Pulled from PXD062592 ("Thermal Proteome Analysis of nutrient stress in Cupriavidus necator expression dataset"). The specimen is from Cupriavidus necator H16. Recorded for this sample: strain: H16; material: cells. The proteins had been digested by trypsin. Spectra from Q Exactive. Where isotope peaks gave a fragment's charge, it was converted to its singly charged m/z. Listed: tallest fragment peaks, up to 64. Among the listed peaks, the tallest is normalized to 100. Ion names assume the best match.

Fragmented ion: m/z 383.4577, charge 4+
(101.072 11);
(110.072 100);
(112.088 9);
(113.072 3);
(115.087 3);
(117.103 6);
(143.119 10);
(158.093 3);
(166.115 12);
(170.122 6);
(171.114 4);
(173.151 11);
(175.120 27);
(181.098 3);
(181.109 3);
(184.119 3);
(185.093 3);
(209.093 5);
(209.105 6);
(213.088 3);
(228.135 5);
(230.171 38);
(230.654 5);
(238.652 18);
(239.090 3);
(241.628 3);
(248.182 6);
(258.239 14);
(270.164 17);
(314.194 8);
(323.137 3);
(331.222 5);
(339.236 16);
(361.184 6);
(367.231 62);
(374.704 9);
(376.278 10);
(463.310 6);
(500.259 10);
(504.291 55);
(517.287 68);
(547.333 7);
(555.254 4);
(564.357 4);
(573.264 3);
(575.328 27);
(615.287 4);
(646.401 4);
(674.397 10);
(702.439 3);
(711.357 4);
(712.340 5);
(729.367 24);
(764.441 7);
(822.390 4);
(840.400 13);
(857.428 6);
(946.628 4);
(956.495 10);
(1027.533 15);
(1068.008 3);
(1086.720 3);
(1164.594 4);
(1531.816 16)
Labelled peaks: 175.120: y1 +R; 331.222: y2 +R; 166.115: y2 2+; 517.287: y4 +GE; 729.367: y6 +PD; 857.428: y7 +Q; 956.495: y8 +V; 1027.533: y9 +A; 1164.594: y10 +H; 367.231: b1 +(tmt)-H; 184.119: b1 2+; 504.291: b2 +H; 575.328: b3 +A; 674.397: b4 +V; 158.093: y1-NH3; 314.194: y2-NH3; 500.259: y4-NH3; 615.287: y5-NH3; 711.357: y6-H2O; 712.340: y6-NH3; 840.400: y7-NH3; 339.236: a1; 547.333: a3; 646.401: a4; 143.119: internal AV-CO; 171.114: internal AV; 181.109: internal HA-CO; 185.093: internal PD-CO; 209.105: internal HA; 213.088: internal PD; 228.135: internal VQ; 555.254: internal PDGER; 101.072: imm Q; 110.072: imm H; 112.088: imm R-NH3; 230.171: cleaved tag
Best match: (tmt)-HHAVQPDGERR (firm)
Elemental formula: C61[13C]4H104N23[15N]O19
Bond coverage: 8 of 10
Order not fixed by the main ion series: P6-D7, G8-E9